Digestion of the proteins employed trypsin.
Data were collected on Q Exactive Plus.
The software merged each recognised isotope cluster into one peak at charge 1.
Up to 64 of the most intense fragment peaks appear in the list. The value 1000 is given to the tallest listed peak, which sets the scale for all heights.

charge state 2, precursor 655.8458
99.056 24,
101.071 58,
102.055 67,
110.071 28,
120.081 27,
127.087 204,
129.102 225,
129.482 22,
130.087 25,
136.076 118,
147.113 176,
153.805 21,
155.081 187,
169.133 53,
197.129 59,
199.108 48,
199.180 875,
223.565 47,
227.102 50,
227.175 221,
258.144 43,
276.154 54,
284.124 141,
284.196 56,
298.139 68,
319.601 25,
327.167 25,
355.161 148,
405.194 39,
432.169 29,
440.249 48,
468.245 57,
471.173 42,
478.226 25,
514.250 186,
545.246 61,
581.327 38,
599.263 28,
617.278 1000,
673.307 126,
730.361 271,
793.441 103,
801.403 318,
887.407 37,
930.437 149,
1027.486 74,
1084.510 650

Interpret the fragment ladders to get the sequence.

In neutral form, the 2+ precursor at m/z 655.8458 has a mass of 1309.677 Da.

From the C-terminus, the y series, with water plus one proton (19.018) as its origin:
y1 147.113: +128.095 = K
y2 276.154: +129.041 = E
y3 405.194: +129.040 = E
y5 617.278: +212.084 = perhaps D + P (order unknown)
y6 730.361: +113.083 = L/I
y7 801.403: +71.042 = A
y8 930.437: +129.034 = E
y9 1027.486: +97.049 = P
y10 1084.510: +57.024 = G
The whole peptide (MH+) lies 226.17 above the last y ion, matching perhaps L/I + L/I

In the b series, reading runs from the N-terminus and begins at a proton (1.007):
b2 227.175: +226.168 = perhaps L/I + L/I
b3 284.196: +57.021 = G
b? 581.327: +297.131 = a gap (residues unknown)

The steps fix (226.168 Da)GPEAL(212.084 Da)EEK, where a mass stands for residues that they leave open. Each L may be isoleucine.

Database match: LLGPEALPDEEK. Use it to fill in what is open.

LL accounts for the 226.168 gap (calc. 226.168).
PD accounts for the 212.084 gap (calc. 212.080).
Peptide mass: 1309.677 Da (calculated).

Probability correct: 99%
Fragment matches: immonium E (102.055); GP-CO internal (127.087); y1-H2O (129.102); y1-NH3 (130.087); y1 (147.113); GP internal (155.081); PE-CO internal (199.108); a2 (199.180); PE internal (227.102); b2 (227.175); y2-H2O (258.144); y2 (276.154); GPE internal (284.124); b3 (284.196); PEA internal (298.139); GPEA internal (355.161); y3 (405.194); PDEE internal (471.173); y9 2+ (514.250); b6 (581.327); y5-H2O (599.263); y5 (617.278); y6 (730.361); y7 (801.403); y8 (930.437); y9 (1027.486); y10 (1084.510)